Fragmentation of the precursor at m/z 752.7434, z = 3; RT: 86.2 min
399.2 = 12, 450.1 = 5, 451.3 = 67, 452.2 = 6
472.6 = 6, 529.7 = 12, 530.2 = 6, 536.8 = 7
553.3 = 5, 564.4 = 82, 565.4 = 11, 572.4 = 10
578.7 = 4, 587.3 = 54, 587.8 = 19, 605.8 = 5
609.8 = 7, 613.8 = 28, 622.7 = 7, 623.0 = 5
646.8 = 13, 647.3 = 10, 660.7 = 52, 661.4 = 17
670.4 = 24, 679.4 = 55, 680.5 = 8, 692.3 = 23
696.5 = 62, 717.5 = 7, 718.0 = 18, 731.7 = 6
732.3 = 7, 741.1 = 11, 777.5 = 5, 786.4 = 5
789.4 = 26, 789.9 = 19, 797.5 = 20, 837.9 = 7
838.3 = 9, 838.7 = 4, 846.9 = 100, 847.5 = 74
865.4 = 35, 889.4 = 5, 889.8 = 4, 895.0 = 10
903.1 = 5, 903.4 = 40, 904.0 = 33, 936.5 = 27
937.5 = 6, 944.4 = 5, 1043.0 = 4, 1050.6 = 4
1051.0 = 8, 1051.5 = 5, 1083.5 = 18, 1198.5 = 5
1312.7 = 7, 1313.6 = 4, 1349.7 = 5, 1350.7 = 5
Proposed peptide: [TMTpro]-ILEHFNDFADADIK[TMTpro] 0.99
Chemical formula: C91[13C]14H160N20[15N]4O30 | Explained intensity: 64% | From protein: Gluconate dehydratase (KY5_6807c, A0A291QK64) | Position in protein: 315-328 | Neutral mass: 2255.208 Da | Residues the ladder does not order: L2-H4, D10-A11
Fragment assignments:
399.2 b4++
451.3 y1
452.2 y1 13C
529.7 b6++
564.4 y2
565.4 y2 13C
587.3 b7++
613.8 y13+++
660.7 b8++
679.4 y3
680.5 y3 13C
696.5 b9++
789.4 b11++
797.5 b4
837.9 b12-H2O++
846.9 b12++
865.4 y5
903.4 b13++
936.5 y6
937.5 y6 13C
944.4 b5
1083.5 y7
1198.5 y8
1312.7 y9
1313.6 y9 13C

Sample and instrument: Origin (species): Streptomyces formicae. The sample: material: whole-cell biomass; medium: SFM agar; time: 5 days growth. For digestion, trypsin was used. Note that the data were acquired on Orbitrap Eclipse with CID fragmentation. Fragment m/z values are accurate only to about 0.5.